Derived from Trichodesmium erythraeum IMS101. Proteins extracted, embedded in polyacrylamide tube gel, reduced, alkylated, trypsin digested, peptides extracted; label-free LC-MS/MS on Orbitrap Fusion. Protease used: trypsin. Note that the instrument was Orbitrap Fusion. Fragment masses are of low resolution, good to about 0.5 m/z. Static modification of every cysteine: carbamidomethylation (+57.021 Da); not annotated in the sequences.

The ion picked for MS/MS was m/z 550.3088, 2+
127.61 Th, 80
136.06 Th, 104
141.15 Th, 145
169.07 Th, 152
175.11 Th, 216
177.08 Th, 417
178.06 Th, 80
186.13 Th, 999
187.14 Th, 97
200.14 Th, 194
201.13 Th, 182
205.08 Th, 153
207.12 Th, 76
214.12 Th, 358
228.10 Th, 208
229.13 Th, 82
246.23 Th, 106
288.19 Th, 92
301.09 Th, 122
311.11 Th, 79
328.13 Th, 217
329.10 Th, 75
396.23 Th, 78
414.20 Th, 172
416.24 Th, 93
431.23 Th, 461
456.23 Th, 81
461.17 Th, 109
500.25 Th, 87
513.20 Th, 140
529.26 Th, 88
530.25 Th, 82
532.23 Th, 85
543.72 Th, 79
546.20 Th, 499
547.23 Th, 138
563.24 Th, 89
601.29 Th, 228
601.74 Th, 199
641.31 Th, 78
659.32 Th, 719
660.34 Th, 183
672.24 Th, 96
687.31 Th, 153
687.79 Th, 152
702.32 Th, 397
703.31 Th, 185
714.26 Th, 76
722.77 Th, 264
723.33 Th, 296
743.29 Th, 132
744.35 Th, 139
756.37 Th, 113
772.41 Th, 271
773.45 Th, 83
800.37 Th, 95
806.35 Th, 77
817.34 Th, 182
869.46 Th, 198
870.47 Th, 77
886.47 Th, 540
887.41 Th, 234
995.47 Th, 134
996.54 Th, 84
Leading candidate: NVNIIDGQVK
Chance of being right: 99%
Calculated monoisotopic mass: 1098.6033 Da
Explained intensity: 47%
Cleavages seen: 6 of 9
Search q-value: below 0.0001
From protein: Iron-sulfur cluster carrier protein (Tery_1165, Q116P8)
Location: 34-43
Species: Trichodesmium erythraeum
Precursor neutral mass: 1098.603 Da
Interpreted peaks: y2 246.23, y4 431.23, y5 546.20, y6 659.32, y7 772.41, y8 886.47, b2 214.12, b3 328.13, y2-H2O 228.10, y4-NH3 414.20, y5-NH3 529.26, y8-NH3 869.46, b3-NH3 311.11, a2 186.13, y5 M+1 547.23, y6 M+1 660.34, y7 M+1 773.45, y8-NH3 M+1 870.47, y8 M+1 887.41